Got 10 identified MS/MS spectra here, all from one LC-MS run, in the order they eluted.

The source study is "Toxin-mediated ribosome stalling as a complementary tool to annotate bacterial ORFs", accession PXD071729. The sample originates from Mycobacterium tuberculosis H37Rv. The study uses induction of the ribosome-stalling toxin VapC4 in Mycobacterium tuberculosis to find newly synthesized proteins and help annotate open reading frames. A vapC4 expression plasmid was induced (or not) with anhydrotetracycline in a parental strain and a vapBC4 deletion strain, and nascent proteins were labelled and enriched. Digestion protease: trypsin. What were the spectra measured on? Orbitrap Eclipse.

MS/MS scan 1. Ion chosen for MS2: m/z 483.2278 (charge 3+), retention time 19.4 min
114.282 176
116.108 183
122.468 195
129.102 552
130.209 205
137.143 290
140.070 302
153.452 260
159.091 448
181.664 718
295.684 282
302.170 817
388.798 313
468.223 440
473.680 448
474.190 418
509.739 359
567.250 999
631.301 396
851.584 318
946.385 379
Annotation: {"imm(W)": 159.091, "y6 2+": 302.170, "y10 2+": 509.739, "y11 2+": 567.250, "y12 2+": 631.301}
First choice: WKDGDQDSGAGRR
Est. probability: 0.90
Modifications: none | Calculated mass: 1446.6600 Da | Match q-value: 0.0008 | Measured neutral mass: 1446.662 Da | Order not shown by the fragments: G4-D7, S8-R13

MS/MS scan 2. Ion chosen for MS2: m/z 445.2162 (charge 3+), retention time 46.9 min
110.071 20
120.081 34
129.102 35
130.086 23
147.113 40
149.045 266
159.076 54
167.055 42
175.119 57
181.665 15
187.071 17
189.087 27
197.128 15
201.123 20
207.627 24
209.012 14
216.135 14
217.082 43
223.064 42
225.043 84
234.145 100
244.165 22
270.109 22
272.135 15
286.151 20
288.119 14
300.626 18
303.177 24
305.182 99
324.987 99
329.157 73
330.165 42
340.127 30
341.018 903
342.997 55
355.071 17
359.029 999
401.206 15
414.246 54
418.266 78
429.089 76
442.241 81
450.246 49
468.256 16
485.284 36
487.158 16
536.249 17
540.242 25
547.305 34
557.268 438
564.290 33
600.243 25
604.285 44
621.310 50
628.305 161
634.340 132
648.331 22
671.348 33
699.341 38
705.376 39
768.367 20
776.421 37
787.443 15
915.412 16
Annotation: {"imm(H)": 110.071, "imm(F)": 120.081, "y1": 175.119, "b2-CH4SO": 197.128, "y2-NH3": 286.151, "b5 2+": 300.626, "y2": 303.177, "y3": 450.246, "b5-CH4SO": 536.249, "y4": 564.290, "b5": 600.243, "y5-NH3": 604.285, "y5": 621.310}
First choice: LM[Oxidation]HSDLGNFQR
Est. probability: 0.90
Modifications: oxidation on M2 | Calculated mass: 1332.6245 Da | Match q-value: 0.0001 | Measured neutral mass: 1332.627 Da | Order not shown by the fragments: L1-D5
Further peaks fit a co-eluting peptide: RDGIDAASEIASK (3+), giving y1 147.113, y2 234.145, b2 272.135, y3 305.182, b3 329.157, y4 418.266, b4 442.241, y5 547.305, b5 557.268, b6 628.305, y6 634.340, b7 699.341, y7 705.376, b9 915.412

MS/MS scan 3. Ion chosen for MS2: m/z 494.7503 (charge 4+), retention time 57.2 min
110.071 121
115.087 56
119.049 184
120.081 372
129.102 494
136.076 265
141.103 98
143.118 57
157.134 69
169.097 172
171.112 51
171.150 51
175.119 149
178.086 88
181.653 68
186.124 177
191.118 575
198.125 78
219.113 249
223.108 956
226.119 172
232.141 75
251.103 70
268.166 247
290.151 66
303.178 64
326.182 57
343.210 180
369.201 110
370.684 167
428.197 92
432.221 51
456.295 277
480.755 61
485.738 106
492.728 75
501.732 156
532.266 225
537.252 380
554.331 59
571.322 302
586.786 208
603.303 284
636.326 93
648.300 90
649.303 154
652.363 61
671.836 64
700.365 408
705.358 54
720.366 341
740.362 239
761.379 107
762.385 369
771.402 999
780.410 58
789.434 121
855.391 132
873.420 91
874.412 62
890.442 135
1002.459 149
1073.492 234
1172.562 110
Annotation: {"imm(H)": 110.071, "imm(F)": 120.081, "imm(Y)": 136.076, "internal-PA-CO": 141.103, "internal-AV-CO": 143.118, "internal-PA": 169.097, "internal-AV": 171.112, "y1": 175.119, "internal-GK": 186.124, "a2": 223.108, "y2": 232.141, "b2": 251.103, "internal-PAV": 268.166, "y3": 369.201, "y6 2+": 370.684, "y7 2+": 428.197, "y8-H2O 2+": 492.728, "y8 2+": 501.732, "y4": 532.266, "y9 2+": 537.252, "y10 2+": 586.786, "y5": 603.303, "y11 2+": 636.326, "y12 2+": 671.836, "b7": 705.358, "y13 2+": 720.366, "y6": 740.362, "y7": 855.391, "y8": 1002.459, "y9": 1073.492, "y10": 1172.562}
First choice: SYTGKPAVVAFDHAYHGR
Est. probability: 0.99
Modifications: none | Calculated mass: 1974.9700 Da | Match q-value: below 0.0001 | Measured neutral mass: 1974.972 Da | Order not shown by the fragments: S1-Y2, T3-K5
Further peaks fit a co-eluting peptide: AFAEDLPAR (2+), giving b2 219.113, b3 290.151, y3 343.210, y4 456.295, y5 571.322, y6 700.365, y7 771.402

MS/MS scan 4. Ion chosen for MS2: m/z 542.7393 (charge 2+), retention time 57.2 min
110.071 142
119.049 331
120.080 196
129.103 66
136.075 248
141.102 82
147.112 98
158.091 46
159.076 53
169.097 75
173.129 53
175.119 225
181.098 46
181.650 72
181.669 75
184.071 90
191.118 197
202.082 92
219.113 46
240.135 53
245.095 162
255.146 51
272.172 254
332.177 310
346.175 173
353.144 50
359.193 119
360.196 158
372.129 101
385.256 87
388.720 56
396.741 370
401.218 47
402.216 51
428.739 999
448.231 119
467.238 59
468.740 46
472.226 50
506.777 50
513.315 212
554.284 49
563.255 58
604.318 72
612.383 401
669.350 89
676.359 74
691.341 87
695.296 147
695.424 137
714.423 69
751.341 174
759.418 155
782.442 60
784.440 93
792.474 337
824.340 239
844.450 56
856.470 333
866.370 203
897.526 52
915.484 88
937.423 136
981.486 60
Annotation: {"imm(F)": 120.080, "y1-NH3": 158.091, "y1": 175.119, "a2": 191.118, "b2": 219.113, "y3": 448.231, "y4": 563.255, "y6": 751.341, "y7": 866.370}
First choice: AFDSTDWSR
Est. probability: 0.90
Modifications: none | Calculated mass: 1083.4621 Da | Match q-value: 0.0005 | Measured neutral mass: 1083.464 Da | Order not shown by the fragments: A1-F2, S4-T5, W7-S8
Further peaks fit a co-eluting peptide: NDPM[Oxidation]VQIPR (2+), giving y2 272.172, y3 385.256, y4 513.315, y5 612.383, y6 759.418, y7 856.470

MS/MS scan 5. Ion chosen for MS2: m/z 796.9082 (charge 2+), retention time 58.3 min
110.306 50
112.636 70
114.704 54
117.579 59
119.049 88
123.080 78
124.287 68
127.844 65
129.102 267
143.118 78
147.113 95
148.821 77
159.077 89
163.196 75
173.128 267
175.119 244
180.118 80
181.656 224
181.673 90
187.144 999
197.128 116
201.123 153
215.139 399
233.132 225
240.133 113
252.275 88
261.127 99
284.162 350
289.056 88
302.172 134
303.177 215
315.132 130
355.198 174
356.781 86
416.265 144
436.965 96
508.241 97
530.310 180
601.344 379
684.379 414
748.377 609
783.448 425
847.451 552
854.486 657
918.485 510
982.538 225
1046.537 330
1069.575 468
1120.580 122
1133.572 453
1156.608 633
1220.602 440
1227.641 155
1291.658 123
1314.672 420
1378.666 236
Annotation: {"internal-SA": 159.077, "internal-LS-CO": 173.128, "y1": 175.119, "a2": 187.144, "b2-H2O": 197.128, "internal-LS": 201.123, "b2": 215.139, "b3-H2O": 284.162, "b3": 302.172, "y2": 303.177, "b4-H2O": 355.198, "y3": 416.265, "y4": 530.310, "y5": 601.344, "y6-CH4SO": 684.379, "y6": 748.377, "y7-CH4SO": 783.448, "y7": 847.451, "y8-CH4SO": 854.486, "y8": 918.485, "y9-CH4SO": 982.538, "y9": 1046.537, "y10-CH4SO": 1069.575, "y10": 1133.572, "y11-CH4SO": 1156.608, "y11": 1220.602, "y12-CH4SO": 1227.641, "y12": 1291.658, "y13-CH4SO": 1314.672, "y13": 1378.666}
First choice: TLSASSQAVM[Oxidation]ANLQR
Est. probability: 0.99
Modifications: oxidation on M10 | Calculated mass: 1591.7988 Da | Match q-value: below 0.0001 | Measured neutral mass: 1591.802 Da | Order not shown by the fragments: T1-L2

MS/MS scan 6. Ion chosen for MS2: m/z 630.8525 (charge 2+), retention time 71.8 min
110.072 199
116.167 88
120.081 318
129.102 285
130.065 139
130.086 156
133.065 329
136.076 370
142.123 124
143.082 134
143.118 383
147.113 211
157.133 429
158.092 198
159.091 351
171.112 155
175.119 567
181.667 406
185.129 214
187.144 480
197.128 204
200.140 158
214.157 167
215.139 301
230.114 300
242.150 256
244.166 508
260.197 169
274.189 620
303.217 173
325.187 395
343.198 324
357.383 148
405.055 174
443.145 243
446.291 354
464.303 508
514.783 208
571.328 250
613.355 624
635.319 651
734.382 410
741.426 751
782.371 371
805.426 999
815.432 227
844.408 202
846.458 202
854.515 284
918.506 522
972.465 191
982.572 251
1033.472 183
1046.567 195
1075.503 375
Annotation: {"y1-NH3": 158.092, "y1": 175.119, "a2": 187.144, "b2-H2O": 197.128, "b2": 215.139, "y2": 274.189, "b3-H2O": 325.187, "b3": 343.198, "y9-H2O 2+": 514.783, "y5": 635.319, "y6": 734.382, "y7-CH4SO": 741.426, "y7": 805.426, "y8-CH4SO": 854.515, "y8": 918.506, "y9-CH4SO": 982.572, "y9": 1046.567}
First choice: ITQLAVVM[Oxidation]DVR
Est. probability: 0.99
Modifications: oxidation on M8 | Calculated mass: 1259.6908 Da | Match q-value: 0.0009 | Measured neutral mass: 1259.690 Da | Order not shown by the fragments: I1-T2, V7-D9

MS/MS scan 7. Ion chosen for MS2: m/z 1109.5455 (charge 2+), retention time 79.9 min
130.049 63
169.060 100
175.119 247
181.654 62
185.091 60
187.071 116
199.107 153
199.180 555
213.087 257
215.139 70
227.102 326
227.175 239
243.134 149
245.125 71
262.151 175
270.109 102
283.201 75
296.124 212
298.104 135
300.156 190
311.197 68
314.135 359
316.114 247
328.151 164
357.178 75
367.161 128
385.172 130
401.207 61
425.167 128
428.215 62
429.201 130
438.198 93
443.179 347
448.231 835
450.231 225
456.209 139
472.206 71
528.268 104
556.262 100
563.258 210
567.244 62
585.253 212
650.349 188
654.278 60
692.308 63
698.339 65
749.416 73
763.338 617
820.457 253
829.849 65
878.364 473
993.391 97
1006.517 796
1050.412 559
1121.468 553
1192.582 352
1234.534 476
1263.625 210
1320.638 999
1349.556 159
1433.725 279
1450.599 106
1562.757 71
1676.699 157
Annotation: {"y1": 175.119, "y2-NH3": 245.125, "y2": 262.151, "internal-PDT-H2O": 296.124, "internal-EIG": 300.156, "internal-PDT": 314.135, "internal-GEAV": 357.178, "internal-PDTA": 385.172, "internal-EAVT": 401.207, "y4": 450.231, "internal-PDTAA": 456.209, "internal-PDTAAE": 585.253, "y6": 650.349, "y7": 749.416, "y8": 820.457, "y10": 1006.517, "y12": 1192.582, "y13": 1263.625, "y14": 1320.638, "y15": 1433.725, "y16": 1562.757}
First choice: LSPDTAAEIGAADGEAVTVSTSR
Est. probability: 0.99
Modifications: none | Calculated mass: 2217.0761 Da | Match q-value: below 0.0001 | Measured neutral mass: 2217.076 Da | Order not shown by the fragments: L1-A7, A12-D13, G14-E15, T18-V19, S20-T21
Further peaks fit a co-eluting peptide: IIEGEPETDLAGDDAEDWSR (2+), giving b2 227.175, y3 448.231, y4 563.258, y6 763.338, y7 878.364, y8 993.391, y9 1050.412, y11 1234.534, y12 1349.556, y15 1676.699

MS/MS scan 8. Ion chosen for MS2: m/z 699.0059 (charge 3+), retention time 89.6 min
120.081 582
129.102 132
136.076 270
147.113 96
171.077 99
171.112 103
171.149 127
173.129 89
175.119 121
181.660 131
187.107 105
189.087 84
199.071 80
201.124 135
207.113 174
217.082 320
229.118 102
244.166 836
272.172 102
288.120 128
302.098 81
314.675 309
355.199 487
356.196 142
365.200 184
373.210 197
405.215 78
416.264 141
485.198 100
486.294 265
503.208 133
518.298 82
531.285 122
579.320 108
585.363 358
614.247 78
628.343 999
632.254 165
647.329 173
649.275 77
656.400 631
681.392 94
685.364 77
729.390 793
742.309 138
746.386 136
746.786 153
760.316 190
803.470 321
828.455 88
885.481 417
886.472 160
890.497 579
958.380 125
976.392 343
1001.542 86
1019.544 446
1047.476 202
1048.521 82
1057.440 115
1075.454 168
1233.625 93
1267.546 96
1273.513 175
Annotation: {"imm(F)": 120.081, "imm(Y)": 136.076, "y1": 175.119, "internal-ADD": 302.098, "y5 2+": 314.675, "internal-GVTP": 355.199, "y6-H2O 2+": 356.196, "y6 2+": 365.200, "y3": 416.264, "y4": 531.285, "y5": 628.343, "y6": 729.390, "b8": 746.386, "y7": 828.455, "y8": 885.481, "b11": 1047.476, "b13": 1267.546}
First choice: AGATFQAVADDYGVTPDQLR
Est. probability: 0.90
Modifications: none | Calculated mass: 2094.0018 Da | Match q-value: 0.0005 | Measured neutral mass: 2093.996 Da | Order not shown by the fragments: A1-V8, A9-D11, Q18-L19
Further peaks fit a co-eluting peptide: TDASQEQTDVESFAVLEPK (3+), giving y1 147.113, b2 217.082, y2 244.166, b3 288.120, y3 373.210, y4 486.294, b5 503.208, y5 585.363, b6 632.254, y6 656.400, b7 760.316, y7 803.470, y8 890.497, b9 976.392, y9 1019.544, b10 1075.454

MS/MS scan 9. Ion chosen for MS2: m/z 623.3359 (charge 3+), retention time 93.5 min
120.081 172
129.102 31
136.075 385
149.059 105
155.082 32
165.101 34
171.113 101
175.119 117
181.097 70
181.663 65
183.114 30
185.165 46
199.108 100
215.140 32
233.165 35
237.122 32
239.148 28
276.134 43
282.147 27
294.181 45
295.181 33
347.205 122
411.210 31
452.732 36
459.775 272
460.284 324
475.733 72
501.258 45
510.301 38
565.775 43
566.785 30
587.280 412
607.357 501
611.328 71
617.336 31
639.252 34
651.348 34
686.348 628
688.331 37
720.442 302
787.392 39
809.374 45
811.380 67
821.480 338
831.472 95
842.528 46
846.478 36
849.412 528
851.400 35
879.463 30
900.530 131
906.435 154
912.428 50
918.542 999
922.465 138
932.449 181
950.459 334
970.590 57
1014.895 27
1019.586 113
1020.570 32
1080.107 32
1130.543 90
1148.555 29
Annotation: {"b2-NH3 2+": 120.081, "imm(Y)": 136.075, "y3-H2O 2+": 165.101, "internal-TP-CO": 171.113, "y1": 175.119, "internal-TP-H2O": 181.097, "internal-TP": 199.108, "internal-TL": 215.140, "b2-NH3": 239.148, "y5-H2O 2+": 295.181, "y3": 347.205, "y8 2+": 459.775, "y4": 460.284, "b8 2+": 475.733, "y9 2+": 510.301, "b10-H2O 2+": 565.775, "b5": 587.280, "y5": 607.357, "precursor-H2O 3+": 617.336, "b6": 686.348, "y6": 720.442, "b7": 849.412, "y8-H2O": 900.530, "y8": 918.542, "a8": 922.465, "b8-H2O": 932.449, "b8": 950.459, "y9": 1019.586, "b10-H2O": 1130.543, "b10": 1148.555}
First choice: VRESDVYTPTLFLTAR
Est. probability: 0.99
Modifications: none | Calculated mass: 1866.9840 Da | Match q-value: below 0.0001 | Measured neutral mass: 1866.986 Da | Order not shown by the fragments: V1-D5, P9-T10, T14-A15

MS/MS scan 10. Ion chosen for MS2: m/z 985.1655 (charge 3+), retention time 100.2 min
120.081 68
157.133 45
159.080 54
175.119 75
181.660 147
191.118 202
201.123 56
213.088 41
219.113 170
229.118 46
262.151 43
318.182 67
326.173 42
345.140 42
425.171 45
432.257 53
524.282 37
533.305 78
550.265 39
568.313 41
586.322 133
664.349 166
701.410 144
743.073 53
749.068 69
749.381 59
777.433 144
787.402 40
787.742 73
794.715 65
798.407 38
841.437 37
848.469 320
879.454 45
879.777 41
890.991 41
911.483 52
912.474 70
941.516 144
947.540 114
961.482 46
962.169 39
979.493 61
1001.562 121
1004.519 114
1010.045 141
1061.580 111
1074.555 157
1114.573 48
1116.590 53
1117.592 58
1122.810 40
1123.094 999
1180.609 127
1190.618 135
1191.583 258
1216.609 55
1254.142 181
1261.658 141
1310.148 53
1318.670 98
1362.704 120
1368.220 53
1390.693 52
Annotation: {"imm(F)": 120.081, "y1": 175.119, "a2": 191.118, "internal-TV": 201.123, "internal-DP": 213.088, "b2": 219.113, "internal-VE": 229.118, "b3": 318.182, "y5": 701.410, "y15 2+": 890.991, "y16 2+": 941.516, "precursor-NH3 3+": 979.493, "y8": 1004.519, "y17 2+": 1010.045, "y19-NH3 2+": 1114.573, "y19 2+": 1123.094, "y20 2+": 1180.609, "y10": 1216.609, "y21 2+": 1254.142, "y22-NH3 2+": 1310.148, "y22 2+": 1318.670}
First choice: AFVEFDPEHTVIRPVPDSTDWQVIR
Est. probability: 0.99
Modifications: none | Calculated mass: 2952.4770 Da | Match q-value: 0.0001 | Measured neutral mass: 2952.475 Da | Order not shown by the fragments: A1-F2, P7-E8, V11-V15, P16-D17, S18-D20, W21-I24
Further peaks fit a co-eluting peptide: TDQKLPDIYIAM[Oxidation]GQTAENVAIMTGISR (3+), giving y2 262.151, b3 345.140, y4 432.257, y5 533.305, b5 586.322, y6 664.349, y7 777.433, b7 798.407, y8 848.469, b8 911.483, y9 947.540, y10 1061.580, b9 1074.555, y11 1190.618, y12 1261.658, y13 1362.704